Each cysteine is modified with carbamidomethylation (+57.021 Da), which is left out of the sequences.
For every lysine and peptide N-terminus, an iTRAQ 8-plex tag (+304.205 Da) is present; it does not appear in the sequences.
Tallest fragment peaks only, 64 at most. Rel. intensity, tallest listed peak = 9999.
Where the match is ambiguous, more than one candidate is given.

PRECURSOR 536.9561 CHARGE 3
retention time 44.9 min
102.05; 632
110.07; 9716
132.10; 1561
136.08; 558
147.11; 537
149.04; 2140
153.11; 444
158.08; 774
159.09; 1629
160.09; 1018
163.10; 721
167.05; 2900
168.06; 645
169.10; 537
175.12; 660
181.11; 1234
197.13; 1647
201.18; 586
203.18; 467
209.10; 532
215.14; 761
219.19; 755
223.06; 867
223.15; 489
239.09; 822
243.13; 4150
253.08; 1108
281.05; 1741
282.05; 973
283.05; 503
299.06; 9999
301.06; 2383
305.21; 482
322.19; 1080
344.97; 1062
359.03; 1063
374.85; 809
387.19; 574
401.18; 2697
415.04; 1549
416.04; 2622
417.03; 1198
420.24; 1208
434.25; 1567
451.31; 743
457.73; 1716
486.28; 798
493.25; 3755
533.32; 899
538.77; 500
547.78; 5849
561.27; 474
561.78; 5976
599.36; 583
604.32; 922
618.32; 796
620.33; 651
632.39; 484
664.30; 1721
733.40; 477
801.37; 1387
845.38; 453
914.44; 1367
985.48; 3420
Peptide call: DEDHLAHIIEL
Match confidence: 99%
Monoisotopic mass: 1607.8462 Da; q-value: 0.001; Source protein: non-specific serine/threonine protein kinase (C7M84_004511, A0A3R7P6J7); Termini: one end was not made by the enzyme; Order taken from the database: E2-D3, I9-E10
Fragment annotation:
102.05; 632 immonium E
110.07; 9716 immonium H
132.10; 1561 y1
136.08; 558 ?
147.11; 537 ?
149.04; 2140 ?
153.11; 444 ?
158.08; 774 ?
159.09; 1629 ?
160.09; 1018 ?
163.10; 721 ?
167.05; 2900 ?
168.06; 645 ?
169.10; 537 ?
175.12; 660 ?
181.11; 1234 ?
197.13; 1647 ?
201.18; 586 ?
203.18; 467 ?
209.10; 532 ?
215.14; 761 ?
219.19; 755 ?
223.06; 867 ?
223.15; 489 ?
239.09; 822 ?
243.13; 4150 y2-H2O
253.08; 1108 ?
281.05; 1741 ?
282.05; 973 ?
283.05; 503 ?
299.06; 9999 ?
301.06; 2383 ?
305.21; 482 ?
322.19; 1080 int HLA
344.97; 1062 ?
359.03; 1063 ?
374.85; 809 ?
387.19; 574 ?
401.18; 2697 b4^2
415.04; 1549 ?
416.04; 2622 ?
417.03; 1198 ?
420.24; 1208 b1
434.25; 1567 ?
451.31; 743 ?
457.73; 1716 b5^2
486.28; 798 ?
493.25; 3755 b6^2
533.32; 899 ?
538.77; 500 ?
547.78; 5849 ?
561.27; 474 ?
561.78; 5976 b7^2
599.36; 583 ?
604.32; 922 ?
618.32; 796 b8^2
620.33; 651 ?
632.39; 484 ?
664.30; 1721 b3
733.40; 477 ?
801.37; 1387 b4
845.38; 453 ?
914.44; 1367 b5
985.48; 3420 b6

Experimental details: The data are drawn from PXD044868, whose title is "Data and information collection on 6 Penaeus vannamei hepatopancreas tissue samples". This one is from Penaeus vannamei. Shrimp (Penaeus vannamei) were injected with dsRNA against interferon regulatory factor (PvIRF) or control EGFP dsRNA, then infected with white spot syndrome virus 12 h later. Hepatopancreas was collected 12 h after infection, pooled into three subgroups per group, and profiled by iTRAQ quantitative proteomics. The digesting enzyme was trypsin. Note that the instrument was Q Exactive HF.